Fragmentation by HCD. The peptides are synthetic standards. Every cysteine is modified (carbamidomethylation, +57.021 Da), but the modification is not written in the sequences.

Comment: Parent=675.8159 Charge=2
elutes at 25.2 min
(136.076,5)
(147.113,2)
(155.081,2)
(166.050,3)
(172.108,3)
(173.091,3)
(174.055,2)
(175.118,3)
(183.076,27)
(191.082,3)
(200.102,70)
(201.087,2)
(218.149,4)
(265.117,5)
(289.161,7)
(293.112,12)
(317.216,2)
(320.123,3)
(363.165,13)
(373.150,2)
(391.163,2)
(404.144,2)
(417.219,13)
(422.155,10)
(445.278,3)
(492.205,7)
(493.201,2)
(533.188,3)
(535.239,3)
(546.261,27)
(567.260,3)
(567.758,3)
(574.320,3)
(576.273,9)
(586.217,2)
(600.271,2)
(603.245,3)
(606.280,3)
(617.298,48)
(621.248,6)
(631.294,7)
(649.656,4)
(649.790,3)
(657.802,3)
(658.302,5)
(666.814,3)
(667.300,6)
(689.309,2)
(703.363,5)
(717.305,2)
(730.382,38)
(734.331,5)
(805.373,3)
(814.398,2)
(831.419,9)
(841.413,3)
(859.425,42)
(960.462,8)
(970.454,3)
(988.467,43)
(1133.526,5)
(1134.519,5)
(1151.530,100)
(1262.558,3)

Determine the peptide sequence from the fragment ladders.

The precursor at m/z 675.8159, charge 2+, has a neutral mass of 1349.617 Da.

The y series goes from the C-terminus, and its starting value is water plus a proton (19.018):
y1 175.118: +156.100 = R
y2 289.161: +114.043 = N
y3 417.219: +128.058 = Q
y4 546.261: +129.042 = E
y5 617.298: +71.037 = A
y6 730.382: +113.084 = L/I
y7 859.425: +129.043 = E
y8 988.467: +129.042 = E
y9 1151.530: +163.063 = Y
Taking the last y ion from MH+ leaves 199.09 = possibly A + Q

The b ladder begins at 1.007 (a proton) and is read from the N-terminus:
b2 200.102: +199.095 = possibly A + Q
b3 363.165: +163.063 = Y
b4 492.205: +129.040 = E
b5 621.248: +129.043 = E
b6 734.331: +113.083 = L/I
b7 805.373: +71.042 = A

Putting the steps together: [199.095]YEELAEQNR. This is not a full sequence. Each L may be isoleucine.

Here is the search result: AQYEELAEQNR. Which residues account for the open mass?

AQ weighs 199.096, for the gap of 199.095.
Its calculated mass is 1349.621 Da, and the precursor gives 1349.617.

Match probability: 0.99
Identified fragments: 136.076 (immonium Y), 172.108 (a2+), 173.091 (internal AE-CO), 175.118 (y1+), 183.076 (b2-NH3+), 200.102 (b2+), 201.087 (internal AE), 265.117 (internal YE-CO), 289.161 (y2+), 293.112 (internal YE), 363.165 (b3+), 404.144 (internal YEE-H2O), 417.219 (y3+), 422.155 (internal YEE), 492.205 (b4+), 535.239 (internal YEEL), 546.261 (y4+), 567.260 (y9-H2O++), 567.758 (y9-NH3++), 576.273 (y9++), 600.271 (y5-NH3+), 603.245 (b5-H2O+), 617.298 (y5+), 621.248 (b5+), 631.294 (y10-H2O++), 666.814 (precursor-H2O++), 667.300 (precursor-NH3++), 717.305 (b6-NH3+), 730.382 (y6+), 734.331 (b6+), 805.373 (b7+), 841.413 (y7-H2O+), 859.425 (y7+), 970.454 (y8-H2O+), 988.467 (y8+), 1133.526 (y9-H2O+), 1151.530 (y9+), 1262.558 (y10-NH3+)